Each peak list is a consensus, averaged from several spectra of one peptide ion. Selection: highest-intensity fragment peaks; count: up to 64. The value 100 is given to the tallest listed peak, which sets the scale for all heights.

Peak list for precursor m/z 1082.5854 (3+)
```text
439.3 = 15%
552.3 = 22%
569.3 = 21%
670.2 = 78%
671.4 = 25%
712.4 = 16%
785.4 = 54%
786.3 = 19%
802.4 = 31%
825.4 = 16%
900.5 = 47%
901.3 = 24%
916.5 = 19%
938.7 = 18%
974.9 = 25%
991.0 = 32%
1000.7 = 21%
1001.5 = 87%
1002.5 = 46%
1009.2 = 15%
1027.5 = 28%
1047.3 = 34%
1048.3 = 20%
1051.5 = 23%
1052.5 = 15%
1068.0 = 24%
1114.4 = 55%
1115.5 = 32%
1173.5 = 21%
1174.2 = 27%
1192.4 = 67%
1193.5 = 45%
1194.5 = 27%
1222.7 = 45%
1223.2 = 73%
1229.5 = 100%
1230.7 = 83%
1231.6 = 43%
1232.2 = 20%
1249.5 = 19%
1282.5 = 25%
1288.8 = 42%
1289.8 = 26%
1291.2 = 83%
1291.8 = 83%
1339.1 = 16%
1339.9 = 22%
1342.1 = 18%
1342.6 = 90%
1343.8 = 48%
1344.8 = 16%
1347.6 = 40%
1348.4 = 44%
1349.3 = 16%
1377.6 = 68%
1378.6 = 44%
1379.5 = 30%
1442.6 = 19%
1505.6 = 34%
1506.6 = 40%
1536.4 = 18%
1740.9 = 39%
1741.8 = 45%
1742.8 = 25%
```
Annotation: 569.3 [y5] | 670.2 [y6] | 785.4 [y7] | 900.5 [y8] | 1001.5 [y9] | 1114.4 [y10] | 1229.5 [y11] | 1342.6 [y12] | 1740.9 [y16] | 1027.5 [y19++] | 1222.7 [y23++] | 1291.2 [y24++] | 1347.6 [y25++] | 439.3 [b4] | 802.4 [b7] | 916.5 [b9] | 1192.4 [b11] | 1249.5 [b12] | 1377.6 [b13] | 1505.6 [b14] | 1009.2 [b19++] | 1173.5 [b22++] | 1288.8 [b24++] | 1536.4 [b29++] | 1051.5 [a10] | 552.3 [b5 or y5-NH3] | 786.3 [y7 isotope] | 1002.5 [y9 isotope] | 1115.5 [y10 isotope] | 1193.5 [b11 isotope] | 1230.7 [y11 isotope] | 1378.6 [b13 isotope] | 1506.6 [b14 isotope] | 1741.8 [y16 isotope]
Assignment: Q[-17.0265]VDLIIHGGYLGQKPTTVIDLTDDTPVVVR
Conf.: high, 99%
Modifications: cyclisation to pyroglutamate on Q1
Share of listed intensity explained: 64%
Bonds covered: 18 of 29
Protein: Uncharacterized protein YciO (yciO, P0AFR4)
Species: Escherichia coli
Order not shown by the fragments: Q1-L4, Y10-L11, P15-V18, P26-V29

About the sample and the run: Species of origin: Escherichia coli. The fragmentation method was CID. Fragment m/z values are accurate only to about 0.5.